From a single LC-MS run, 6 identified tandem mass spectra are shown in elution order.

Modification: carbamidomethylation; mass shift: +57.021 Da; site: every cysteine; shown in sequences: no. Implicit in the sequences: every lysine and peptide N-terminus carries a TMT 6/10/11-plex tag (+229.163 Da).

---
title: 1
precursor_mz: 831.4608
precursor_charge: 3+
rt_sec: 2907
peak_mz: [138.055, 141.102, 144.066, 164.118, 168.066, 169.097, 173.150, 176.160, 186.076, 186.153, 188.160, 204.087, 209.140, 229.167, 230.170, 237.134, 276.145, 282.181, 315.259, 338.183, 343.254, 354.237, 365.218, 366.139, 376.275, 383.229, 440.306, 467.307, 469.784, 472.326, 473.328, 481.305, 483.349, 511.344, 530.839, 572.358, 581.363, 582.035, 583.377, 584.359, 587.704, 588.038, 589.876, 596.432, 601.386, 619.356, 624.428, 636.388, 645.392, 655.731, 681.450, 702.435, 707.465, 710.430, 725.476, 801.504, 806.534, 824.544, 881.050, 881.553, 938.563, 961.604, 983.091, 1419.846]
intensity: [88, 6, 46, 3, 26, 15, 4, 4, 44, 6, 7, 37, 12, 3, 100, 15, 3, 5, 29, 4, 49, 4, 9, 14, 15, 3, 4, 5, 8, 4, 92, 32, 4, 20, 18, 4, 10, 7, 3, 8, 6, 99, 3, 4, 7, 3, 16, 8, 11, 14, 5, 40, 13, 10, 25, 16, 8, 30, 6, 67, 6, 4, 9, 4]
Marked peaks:
y1: 376.275
y2: 473.328
y3: 601.386
y4: 702.435
y5: 801.504
y6: 938.563
y6^2+: 469.784
y11: 1419.846
y11^2+: 710.430
b1: 343.254
b2: 440.306
b3: 511.344
b4: 624.428
b5: 725.476
b6: 824.544
b7: 961.604
b7^2+: 481.305
b8^2+: 530.839
b9^2+: 581.363
b10^2+: 645.392
y3-H2O: 583.377
y3-NH3: 584.359
b5-H2O: 707.465
b6-H2O: 806.534
b9-H2O^2+: 572.358
b10-H2O^2+: 636.388
a1: 315.259
a3: 483.349
a4: 596.432
oxonium HexNAc fragment: 138.055
oxonium HexNAc fragment: 144.066
oxonium HexNAc-2H2O: 168.066
oxonium HexNAc-H2O: 186.076
oxonium HexNAc: 204.087
oxonium HexHexNAc: 366.139
Y0^3+: 588.038
Y1^3+: 655.731
Y0^2+: 881.553
Y1^2+: 983.091
int(PA-CO): 141.102
int(PA): 169.097
int(VH-CO): 209.140
int(VH): 237.134
int(PAL): 282.181
int(TVH): 338.183
int(PALT): 383.229
int(PALTVH): 619.356
whole tag: 230.170
Top candidate: LPALTVHVTQPK with O-linked sugar of composition HexNAc2Hex2 (+730.264 Da) (unlocalised), probability 0.90

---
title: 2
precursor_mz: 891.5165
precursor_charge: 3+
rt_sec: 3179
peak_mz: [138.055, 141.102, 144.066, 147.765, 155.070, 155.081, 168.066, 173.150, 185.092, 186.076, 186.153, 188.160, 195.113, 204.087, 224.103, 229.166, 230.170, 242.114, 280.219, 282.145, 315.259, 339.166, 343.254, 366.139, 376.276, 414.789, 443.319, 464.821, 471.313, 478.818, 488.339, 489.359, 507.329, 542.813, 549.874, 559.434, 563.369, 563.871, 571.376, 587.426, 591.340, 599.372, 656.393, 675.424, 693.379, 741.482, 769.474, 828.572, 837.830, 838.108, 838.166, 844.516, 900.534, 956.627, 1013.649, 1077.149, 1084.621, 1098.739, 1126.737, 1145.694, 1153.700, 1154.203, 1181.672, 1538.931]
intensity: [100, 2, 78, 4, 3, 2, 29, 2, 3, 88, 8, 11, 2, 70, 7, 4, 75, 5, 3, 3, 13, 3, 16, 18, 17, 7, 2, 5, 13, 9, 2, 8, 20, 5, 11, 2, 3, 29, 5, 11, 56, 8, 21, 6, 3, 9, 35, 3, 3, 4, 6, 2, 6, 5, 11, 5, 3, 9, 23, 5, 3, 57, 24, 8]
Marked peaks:
y1: 376.276
y2: 489.359
y4: 675.424
y7: 900.534
y9: 1084.621
y9^2+: 542.813
y10: 1181.672
y10^2+: 591.340
b1: 587.426
b3: 828.572
b3^2+: 414.789
b4: 956.627
b4^2+: 478.818
b5: 1013.649
b5^2+: 507.329
b6: 1126.737
b6^2+: 563.871
a1: 559.434
a6: 1098.739
oxonium HexNAc fragment: 138.055
oxonium HexNAc fragment: 144.066
oxonium HexNAc-2H2O: 168.066
oxonium HexNAc-H2O: 186.076
oxonium HexNAc: 204.087
oxonium HexHexNAc: 366.139
Y0^2+: 1154.203
int(GP): 155.081
int(PS): 185.092
int(PP): 195.113
int(PSG-H2O): 224.103
int(PSG): 242.114
int(PPS): 282.145
int(PPSG): 339.166
whole tag: 230.170
Top candidate: KLQQGIPPS[+365.1322]GPAGELK, probability 0.90
Elemental formula: C110[13C]12H205N24[15N]3O38
Share of listed intensity explained: 79%
Source protein: Nucleobindin-2 (NUCB2, P80303)
Position in protein: 400-415

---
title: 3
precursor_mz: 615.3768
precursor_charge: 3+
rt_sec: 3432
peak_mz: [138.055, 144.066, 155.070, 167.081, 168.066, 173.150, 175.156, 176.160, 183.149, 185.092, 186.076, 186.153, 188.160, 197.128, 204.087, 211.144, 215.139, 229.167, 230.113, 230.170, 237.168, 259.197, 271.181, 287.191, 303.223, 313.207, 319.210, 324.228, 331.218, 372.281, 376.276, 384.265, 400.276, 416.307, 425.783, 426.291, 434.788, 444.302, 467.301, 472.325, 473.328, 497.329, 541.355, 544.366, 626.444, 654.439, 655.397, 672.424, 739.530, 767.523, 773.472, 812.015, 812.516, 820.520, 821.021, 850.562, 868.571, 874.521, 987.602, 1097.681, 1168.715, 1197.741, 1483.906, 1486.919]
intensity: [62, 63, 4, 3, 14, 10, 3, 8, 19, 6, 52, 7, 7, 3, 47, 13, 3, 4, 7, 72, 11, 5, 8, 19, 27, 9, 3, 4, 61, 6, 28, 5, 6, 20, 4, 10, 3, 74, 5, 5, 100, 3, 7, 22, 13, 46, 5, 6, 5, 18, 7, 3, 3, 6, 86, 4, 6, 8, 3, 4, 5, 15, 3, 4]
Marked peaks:
y1: 376.276
y2: 473.328
y2^2+: 237.168
y3: 544.366
y4: 672.424
y5: 773.472
y6: 874.521
y7: 987.602
y9: 1197.741
b1: 331.218
b2: 444.302
b3: 541.355
b4: 654.439
b5: 767.523
b6: 868.571
b8: 1097.681
b9: 1168.715
y4-NH3: 655.397
b2-H2O: 426.291
b6-H2O: 850.562
a1: 303.223
a2: 416.307
a4: 626.444
a5: 739.530
oxonium HexNAc fragment: 138.055
oxonium HexNAc fragment: 144.066
oxonium HexNAc-2H2O: 168.066
oxonium HexNAc-H2O: 186.076
oxonium HexNAc: 204.087
Y0^2+: 821.021
int(LP-CO): 183.149
int(LT-H2O): 197.128
int(LP): 211.144
int(LT): 215.139
int(TQ): 230.113
int(LPI): 324.228
whole tag: 230.170
Top candidate: TLPILTTQAPK, carrying O-linked sugar of composition HexNAc1 (+203.079 Da) at an undetermined site, probability 0.90

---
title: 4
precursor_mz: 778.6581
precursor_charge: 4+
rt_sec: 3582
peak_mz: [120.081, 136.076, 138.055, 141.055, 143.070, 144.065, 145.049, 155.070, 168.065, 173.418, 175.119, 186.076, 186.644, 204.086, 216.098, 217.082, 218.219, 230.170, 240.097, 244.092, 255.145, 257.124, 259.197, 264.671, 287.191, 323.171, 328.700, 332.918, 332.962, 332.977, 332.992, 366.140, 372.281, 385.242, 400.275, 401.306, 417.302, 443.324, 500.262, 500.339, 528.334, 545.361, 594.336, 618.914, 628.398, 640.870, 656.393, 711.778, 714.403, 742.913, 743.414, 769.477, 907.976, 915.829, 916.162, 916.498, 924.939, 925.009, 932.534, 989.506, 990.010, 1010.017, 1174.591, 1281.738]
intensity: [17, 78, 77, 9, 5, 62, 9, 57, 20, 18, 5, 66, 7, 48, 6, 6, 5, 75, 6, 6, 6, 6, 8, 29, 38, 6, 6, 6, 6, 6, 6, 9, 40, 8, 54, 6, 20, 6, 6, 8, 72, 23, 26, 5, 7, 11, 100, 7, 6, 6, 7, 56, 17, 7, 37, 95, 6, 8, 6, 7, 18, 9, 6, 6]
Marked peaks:
y1: 175.119
y5: 594.336
y9^2+: 640.870
y10^2+: 714.403
y11^2+: 742.913
y15^2+: 907.976
y16^2+: 989.506
b1: 287.191
b2: 400.275
b3: 528.334
b4: 656.393
b5: 769.477
b6: 932.534
y2-NH3: 255.145
a1: 259.197
a2: 372.281
a3: 500.339
a4: 628.398
oxonium HexNAc fragment: 138.055
oxonium HexNAc fragment: 144.065
oxonium HexNAc-2H2O: 168.065
oxonium HexNAc-H2O: 186.076
oxonium HexNAc: 204.086
oxonium HexHexNAc: 366.140
Y0^3+: 916.162
int(ES): 217.082
int(GGE): 244.092
int(QQ): 257.124
int(PPQ): 323.171
Imm-F: 120.081
Imm-Y: 136.076
whole tag: 230.170
y11^2+ M+1: 743.414
Y0^3+ M+1: 916.498
Top candidate: GIQQLYGGESGFPTKMPPQPR with O-linked sugar of composition HexNAc1Hex1 (+365.132 Da); the site is not settled, probability 0.90

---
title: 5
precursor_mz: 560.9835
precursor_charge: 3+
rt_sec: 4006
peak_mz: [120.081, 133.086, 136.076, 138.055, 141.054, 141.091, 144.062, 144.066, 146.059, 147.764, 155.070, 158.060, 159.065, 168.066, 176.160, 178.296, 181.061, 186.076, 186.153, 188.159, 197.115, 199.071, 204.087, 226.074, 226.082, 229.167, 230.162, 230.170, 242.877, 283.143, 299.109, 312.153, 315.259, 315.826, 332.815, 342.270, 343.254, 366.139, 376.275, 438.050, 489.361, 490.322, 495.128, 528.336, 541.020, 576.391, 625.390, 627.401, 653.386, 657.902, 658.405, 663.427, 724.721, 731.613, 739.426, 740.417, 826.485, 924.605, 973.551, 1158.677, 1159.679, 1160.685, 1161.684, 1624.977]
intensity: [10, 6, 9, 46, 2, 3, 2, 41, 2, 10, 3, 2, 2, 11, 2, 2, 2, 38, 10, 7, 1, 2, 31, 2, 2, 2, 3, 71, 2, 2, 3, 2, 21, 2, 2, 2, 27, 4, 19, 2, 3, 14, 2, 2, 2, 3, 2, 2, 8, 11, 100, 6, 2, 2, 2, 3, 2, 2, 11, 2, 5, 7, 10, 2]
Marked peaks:
y1: 376.275
y2: 489.361
y3: 576.391
y4: 663.427
y5: 826.485
y6: 973.551
b1: 343.254
b2: 490.322
b3: 653.386
b4: 740.417
a1: 315.259
a3: 625.390
oxonium HexNAc fragment: 138.055
oxonium HexNAc fragment: 144.066
oxonium HexNAc-2H2O: 168.066
oxonium HexNAc-H2O: 186.076
oxonium HexNAc: 204.087
oxonium HexHexNAc: 366.139
Y0^2+: 658.405
Imm-F: 120.081
Imm-Y: 136.076
whole tag: 230.170
Top candidate: IFYSSIK with O-linked sugar of composition HexNAc1Hex1 (+365.132 Da) (unlocalised), probability 0.90

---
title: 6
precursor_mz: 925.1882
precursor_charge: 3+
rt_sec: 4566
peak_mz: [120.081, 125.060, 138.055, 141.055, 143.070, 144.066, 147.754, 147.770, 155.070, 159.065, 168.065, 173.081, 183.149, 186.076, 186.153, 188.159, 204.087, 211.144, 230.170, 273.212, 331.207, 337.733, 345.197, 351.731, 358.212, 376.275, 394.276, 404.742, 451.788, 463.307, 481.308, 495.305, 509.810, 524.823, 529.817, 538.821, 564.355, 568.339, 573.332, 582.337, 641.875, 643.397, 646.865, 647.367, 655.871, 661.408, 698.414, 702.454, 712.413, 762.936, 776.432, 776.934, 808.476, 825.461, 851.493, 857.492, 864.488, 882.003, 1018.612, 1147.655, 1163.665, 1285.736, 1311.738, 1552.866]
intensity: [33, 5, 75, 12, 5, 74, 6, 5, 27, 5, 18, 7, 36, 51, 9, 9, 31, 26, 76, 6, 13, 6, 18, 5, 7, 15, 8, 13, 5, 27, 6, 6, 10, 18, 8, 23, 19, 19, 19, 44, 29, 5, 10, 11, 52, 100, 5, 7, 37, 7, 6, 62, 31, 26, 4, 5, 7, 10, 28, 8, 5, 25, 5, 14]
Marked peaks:
y1: 376.275
y2: 463.307
y3: 564.355
y4: 661.408
y4^2+: 331.207
y5: 808.476
y5^2+: 404.742
y7: 1018.612
y7^2+: 509.810
y8: 1147.655
b1: 345.197
b2: 702.454
b2^2+: 351.731
b4^2+: 451.788
b5^2+: 495.305
b6^2+: 538.821
b7: 1163.665
b7^2+: 582.337
b8^2+: 655.871
b9^2+: 712.413
b10: 1552.866
b10^2+: 776.934
b11^2+: 825.461
b12^2+: 882.003
y4-H2O: 643.397
b6-H2O^2+: 529.817
b7-H2O^2+: 573.332
b8-H2O^2+: 646.865
oxonium HexNAc fragment: 138.055
oxonium HexNAc fragment: 144.066
oxonium HexNAc-2H2O: 168.065
oxonium HexNAc-H2O: 186.076
oxonium HexNAc: 204.087
Y0^3+: 857.492
Y0^2+: 1285.736
int(PI-CO): 183.149
int(PI): 211.144
int(PIF): 358.212
Imm-F: 120.081
whole tag: 230.170
b8-H2O^2+ M+1: 647.367
Top candidate: DKISSSSFIEPIFPTSK and O-linked sugar of composition HexNAc1 (+203.079 Da), position not fixed by the fragments, probability 0.90

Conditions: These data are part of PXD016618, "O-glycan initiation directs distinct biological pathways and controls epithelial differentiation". Derived from Homo sapiens. Reduction, alkylation, tryptic digestion, neuraminidase desialylation, TMT10plex labelling of wild type and GALNT1/2/3 knockout clones, Jacalin lectin weak affinity enrichment, high pH fractionation; nanoLC on Orbitrap Fusion with HCD/ETD fragmentation. Conditions of this sample: run type: fraction series; strain: HaCaT; material: keratinocyte cell line; extract: Jacalin lectin enriched desialylated O-glycopeptides; method: TMT10plex, Orbitrap Fusion, HCD/ETD; mixed conditions: wild type, GALNT1 knockout, GALNT2 knockout, GALNT3 knockout (three clones each); fraction: high pH fraction 7. Enzyme: trypsin.